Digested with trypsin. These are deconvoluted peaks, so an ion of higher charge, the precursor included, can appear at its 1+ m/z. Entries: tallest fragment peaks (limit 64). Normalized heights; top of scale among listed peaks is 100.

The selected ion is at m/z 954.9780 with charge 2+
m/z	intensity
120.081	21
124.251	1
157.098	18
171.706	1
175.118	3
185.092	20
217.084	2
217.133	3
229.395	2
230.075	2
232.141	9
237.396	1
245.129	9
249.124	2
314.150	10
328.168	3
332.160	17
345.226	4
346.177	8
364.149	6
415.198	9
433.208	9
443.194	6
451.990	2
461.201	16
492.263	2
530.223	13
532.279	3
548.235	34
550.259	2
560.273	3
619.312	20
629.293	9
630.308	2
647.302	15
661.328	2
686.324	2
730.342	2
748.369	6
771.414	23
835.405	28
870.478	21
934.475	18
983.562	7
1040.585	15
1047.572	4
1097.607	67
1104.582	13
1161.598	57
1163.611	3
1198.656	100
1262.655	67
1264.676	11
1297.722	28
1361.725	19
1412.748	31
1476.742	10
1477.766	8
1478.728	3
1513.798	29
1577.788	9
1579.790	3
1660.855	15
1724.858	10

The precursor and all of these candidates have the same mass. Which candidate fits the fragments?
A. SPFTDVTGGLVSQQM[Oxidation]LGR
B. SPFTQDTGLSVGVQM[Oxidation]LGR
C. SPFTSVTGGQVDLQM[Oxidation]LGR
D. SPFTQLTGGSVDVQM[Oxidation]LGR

Answer: A
Compare the matched b and y ions: 20 for A, 10 for B, 11 for C and 10 for D.

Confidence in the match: confident, 99%
Annotation: immonium F = 120.081, a2 = 157.098, y1 = 175.118, b2 = 185.092, int TD = 217.084, int PF-CO = 217.133, y2 = 232.141, int PF = 245.129, int FT = 249.124, b3-H2O = 314.150, int PFT-H2O = 328.168, b3 = 332.160, y3 = 345.226, int PFT = 346.177, int FTD = 364.149, b4-H2O = 415.198, b4 = 433.208, int PFTD = 461.201, y4 = 492.263, b5-H2O = 530.223, b5 = 548.235, int PFTDV = 560.273, a6 = 619.312, b6-H2O = 629.293, b6 = 647.302, b7-H2O = 730.342, y6 = 748.369, y7-CH4SO = 771.414, y7 = 835.405, y8-CH4SO = 870.478, y8 = 934.475, y9-CH4SO = 983.562, y10-CH4SO = 1040.585, y9 = 1047.572, y11-CH4SO = 1097.607, y10 = 1104.582, b12 = 1161.598, y12-CH4SO = 1198.656, y12 = 1262.655, y13-CH4SO = 1297.722, y13 = 1361.725, y14-CH4SO = 1412.748, y14 = 1476.742, y15-CH4SO = 1513.798, y15 = 1577.788, y16-CH4SO = 1660.855, y16 = 1724.858